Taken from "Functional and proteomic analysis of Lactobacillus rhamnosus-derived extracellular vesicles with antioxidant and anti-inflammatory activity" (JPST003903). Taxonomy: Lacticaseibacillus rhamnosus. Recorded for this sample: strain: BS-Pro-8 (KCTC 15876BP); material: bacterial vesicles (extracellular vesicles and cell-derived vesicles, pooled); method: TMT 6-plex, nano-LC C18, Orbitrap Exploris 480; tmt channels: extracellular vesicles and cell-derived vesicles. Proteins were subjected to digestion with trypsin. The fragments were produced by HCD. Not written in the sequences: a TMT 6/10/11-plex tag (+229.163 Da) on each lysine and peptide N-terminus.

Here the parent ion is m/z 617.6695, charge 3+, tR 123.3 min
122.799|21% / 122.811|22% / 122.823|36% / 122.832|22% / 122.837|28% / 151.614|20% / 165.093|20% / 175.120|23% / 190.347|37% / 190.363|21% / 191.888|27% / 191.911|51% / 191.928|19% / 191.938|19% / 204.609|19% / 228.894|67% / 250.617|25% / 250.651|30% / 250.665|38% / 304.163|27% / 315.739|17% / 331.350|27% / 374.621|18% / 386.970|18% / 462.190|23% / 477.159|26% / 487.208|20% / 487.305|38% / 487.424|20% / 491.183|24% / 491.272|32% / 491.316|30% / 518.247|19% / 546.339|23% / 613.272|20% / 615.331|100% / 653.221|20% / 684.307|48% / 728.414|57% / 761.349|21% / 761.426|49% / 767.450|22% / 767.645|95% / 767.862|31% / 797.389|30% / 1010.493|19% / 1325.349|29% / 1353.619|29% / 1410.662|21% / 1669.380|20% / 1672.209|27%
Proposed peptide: DAAQILNVIAGHDER (prob. 99%)
Chemical formula: C76[13C]4H132N23[15N]O26; Precursor error: +0.9 ppm; Explained intensity: 21%; From protein: Glutamyl-tRNA(Gln) amidotransferase subunit A (gatA, A0AAC9Q1W1); Protein positions: 220-234; Taxon: Lacticaseibacillus rhamnosus; Residues whose order the peaks leave open: D1-Q4, N7-V8, G11-D13
Labelled peaks: [(615.331, "b4"), (728.414, "b5"), (684.307, "y6"), (797.389, "y7"), (304.163, "y2"), (175.120, "y1"), (613.272, "y5"), (1010.493, "y9")]